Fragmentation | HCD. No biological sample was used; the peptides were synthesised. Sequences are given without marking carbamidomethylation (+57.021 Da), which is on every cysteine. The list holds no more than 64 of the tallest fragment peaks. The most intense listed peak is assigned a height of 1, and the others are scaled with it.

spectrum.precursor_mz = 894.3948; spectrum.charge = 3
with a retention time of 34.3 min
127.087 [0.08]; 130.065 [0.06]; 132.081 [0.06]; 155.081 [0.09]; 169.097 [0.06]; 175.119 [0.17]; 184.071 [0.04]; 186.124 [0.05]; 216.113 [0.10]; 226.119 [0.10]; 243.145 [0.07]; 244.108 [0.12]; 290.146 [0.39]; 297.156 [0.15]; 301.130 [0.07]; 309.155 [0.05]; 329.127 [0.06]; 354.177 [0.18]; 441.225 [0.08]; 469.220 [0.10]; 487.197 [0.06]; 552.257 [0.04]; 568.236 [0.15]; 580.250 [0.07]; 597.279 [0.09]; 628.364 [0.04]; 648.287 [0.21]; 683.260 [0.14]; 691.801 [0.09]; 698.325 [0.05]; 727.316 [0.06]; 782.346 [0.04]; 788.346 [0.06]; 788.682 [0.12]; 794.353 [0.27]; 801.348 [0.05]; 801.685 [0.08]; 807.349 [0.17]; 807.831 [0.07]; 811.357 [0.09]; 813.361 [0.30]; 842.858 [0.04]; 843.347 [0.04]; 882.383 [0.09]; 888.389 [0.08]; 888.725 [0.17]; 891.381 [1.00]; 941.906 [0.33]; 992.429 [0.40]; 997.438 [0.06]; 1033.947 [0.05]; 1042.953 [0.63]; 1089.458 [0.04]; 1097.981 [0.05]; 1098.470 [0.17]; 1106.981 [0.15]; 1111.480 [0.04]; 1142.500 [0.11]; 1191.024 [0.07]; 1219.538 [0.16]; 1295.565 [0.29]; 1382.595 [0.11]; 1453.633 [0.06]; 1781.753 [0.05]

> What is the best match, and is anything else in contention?
* GWGPAQTTTPACASPSNWKDYDDR 0.99

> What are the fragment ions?
175.119 y1, 290.146 y2, 568.236 y4, 683.260 y5, 811.357 y6, 997.438 y7, 1111.480 y8, 1295.565 y10, 648.287 y10²⁺, 1382.595 y11, 691.801 y11²⁺, 1453.633 y12, 727.316 y12²⁺, 842.858 y14²⁺, 1781.753 y15, 891.381 y15²⁺, 941.906 y16²⁺, 992.429 y17²⁺, 1042.953 y18²⁺, 1106.981 y19²⁺, 1142.500 y20²⁺, 1191.024 y21²⁺, 794.353 y21³⁺, 1219.538 y22²⁺, 813.361 y22³⁺, 244.108 b2, 301.130 b3, 469.220 b5, 597.279 b6, 698.325 b7, 882.383 y15-H2O²⁺, 1033.947 y18-H2O²⁺, 1097.981 y19-H2O²⁺, 1098.470 y19-NH3²⁺, 580.250 b6-NH3, 782.346 b8-NH3, 216.113 a2, 441.225 a5, 888.389 precursor-H2O³⁺, 888.725 precursor-NH3³⁺, 127.087 internal GP-CO, 155.081 internal GP, 169.097 internal PA, 226.119 internal GPA, 297.156 internal PAQ, 329.127 internal PAC, 354.177 internal GPAQ, 487.197 internal PACAS